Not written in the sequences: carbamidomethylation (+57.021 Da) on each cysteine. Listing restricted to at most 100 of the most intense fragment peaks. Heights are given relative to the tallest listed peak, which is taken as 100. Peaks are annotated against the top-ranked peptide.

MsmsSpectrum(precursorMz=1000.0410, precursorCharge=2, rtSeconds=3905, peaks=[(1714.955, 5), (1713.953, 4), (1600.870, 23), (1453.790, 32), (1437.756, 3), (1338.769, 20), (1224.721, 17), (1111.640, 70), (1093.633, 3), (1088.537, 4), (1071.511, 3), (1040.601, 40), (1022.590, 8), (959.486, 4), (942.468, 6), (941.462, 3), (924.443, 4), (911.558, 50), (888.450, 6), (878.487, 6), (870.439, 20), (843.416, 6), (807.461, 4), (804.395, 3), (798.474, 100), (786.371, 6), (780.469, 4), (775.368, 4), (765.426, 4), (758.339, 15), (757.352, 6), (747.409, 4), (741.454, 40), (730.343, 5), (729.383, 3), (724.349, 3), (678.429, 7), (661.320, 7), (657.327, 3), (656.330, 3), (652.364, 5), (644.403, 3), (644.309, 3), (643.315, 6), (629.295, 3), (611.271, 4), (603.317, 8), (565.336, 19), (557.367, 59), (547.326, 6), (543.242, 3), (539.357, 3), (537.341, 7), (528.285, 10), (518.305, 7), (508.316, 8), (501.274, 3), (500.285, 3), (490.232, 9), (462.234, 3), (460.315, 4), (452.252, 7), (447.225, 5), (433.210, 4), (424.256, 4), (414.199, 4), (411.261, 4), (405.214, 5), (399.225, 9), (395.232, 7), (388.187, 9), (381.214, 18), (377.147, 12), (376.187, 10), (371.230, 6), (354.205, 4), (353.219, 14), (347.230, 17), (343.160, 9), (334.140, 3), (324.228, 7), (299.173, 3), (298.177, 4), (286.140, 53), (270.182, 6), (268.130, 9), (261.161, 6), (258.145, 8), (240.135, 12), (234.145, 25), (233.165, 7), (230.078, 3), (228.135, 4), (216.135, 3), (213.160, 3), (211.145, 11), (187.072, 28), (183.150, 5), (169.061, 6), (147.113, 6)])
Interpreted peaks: 147.113 [y1 +K], 234.145 [y2 +S], 347.230 [y3 +I], 460.315 [y4 +L], 557.367 [y5 +P], 644.403 [y6 +S], 741.454 [y7 +P], 798.474 [y8 +G], 911.558 [y9 +L], 1040.601 [y10 +E], 1111.640 [y11 +A], 1224.721 [y12 +L], 1338.769 [y13 +N], 1453.790 [y14 +D], 1600.870 [y15 +F], 1713.953 [y16 +L], 187.072 [b2 +EG], 286.140 [b3 +V], 399.225 [b4 +L], 661.320 [b6 +FD], 775.368 [b7 +N], 888.450 [b8 +L], 959.486 [b9 +A], 1088.537 [b10 +E], 216.135 [y2-18], 539.357 [y5-18], 780.469 [y8-18], 1022.590 [y10-18], 1093.633 [y11-18], 169.061 [b2-18], 268.130 [b3-18], 381.214 [b4-18], 528.285 [b5-18], 643.315 [b6-18], 757.352 [b7-18], 758.339 [b7-17], 870.439 [b8-18], 942.468 [b9-17], 1071.511 [b10-17], 258.145 [a3], 371.230 [a4], 183.150 [internal PL-28], 211.145 [internal PL], 213.160 [internal VL], 228.135 [internal NL], 230.078 [internal DN], 233.165 [internal LF-28], 261.161 [internal LF], 270.182 [internal GVL], 298.177 [internal SPL], 299.173 [internal NLA], 324.228 [internal PLI], 343.160 [internal DNL], 376.187 [internal LFD], 377.147 [internal FDN], 395.232 [internal PSPL], 411.261 [internal SPLI], 414.199 [internal DNLA], 490.232 [internal LFDN], 508.316 [internal PSPLI], 1714.955 [y16 isotope]
Matches:
1. EGVLFDNLAELGPSPLISK, 99%
Theoretical neutral mass: 1998.0674 Da | Intensity explained: 81% | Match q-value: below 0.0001 | Measured neutral mass: 1998.067 Da | Stretches of unproven order: E1-G2

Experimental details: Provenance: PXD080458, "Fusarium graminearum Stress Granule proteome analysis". Species: Fusarium graminearum. Experimental condition: extract: stress granule-enriched fraction. Enzyme used for proteolysis: trypsin. Acquired on Q Exactive.